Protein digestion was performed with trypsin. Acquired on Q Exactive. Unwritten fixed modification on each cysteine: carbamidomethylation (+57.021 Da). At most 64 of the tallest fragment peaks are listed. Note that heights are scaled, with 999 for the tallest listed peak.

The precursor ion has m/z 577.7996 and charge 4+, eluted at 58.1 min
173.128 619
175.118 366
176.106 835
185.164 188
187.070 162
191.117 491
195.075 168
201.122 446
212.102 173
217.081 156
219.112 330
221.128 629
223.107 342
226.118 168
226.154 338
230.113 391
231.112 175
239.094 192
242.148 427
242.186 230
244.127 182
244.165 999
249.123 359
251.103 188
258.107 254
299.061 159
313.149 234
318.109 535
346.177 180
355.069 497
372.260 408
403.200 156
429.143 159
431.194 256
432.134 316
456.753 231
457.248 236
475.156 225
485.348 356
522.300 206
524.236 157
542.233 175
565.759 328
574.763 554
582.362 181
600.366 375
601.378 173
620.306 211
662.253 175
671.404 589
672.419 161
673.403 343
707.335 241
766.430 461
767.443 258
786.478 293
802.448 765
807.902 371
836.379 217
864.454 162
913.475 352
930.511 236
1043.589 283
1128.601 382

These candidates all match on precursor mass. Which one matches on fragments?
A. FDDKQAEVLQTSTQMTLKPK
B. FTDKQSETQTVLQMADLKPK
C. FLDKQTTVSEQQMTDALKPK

Option B. Ion types: b and y; matched: 4 for A, 13 for B and 4 for C.

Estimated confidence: near certain, 99%
Fragment ions:
221.128	a2
226.154	y2-H2O
231.112	b2-H2O
244.165	y2
249.123	b2
318.109	int(MAD)
372.260	y3
431.194	int(MADL)
456.753	y8-H2O^2
457.248	y8-NH3^2
485.348	y4
522.300	y9^2
524.236	b9-H2O^2
574.763	b10-H2O^2
582.362	y5-H2O
600.366	y5
620.306	b5
671.404	y6
707.335	b6
802.448	y7
836.379	b7
913.475	y8-NH3
930.511	y8
1043.589	y9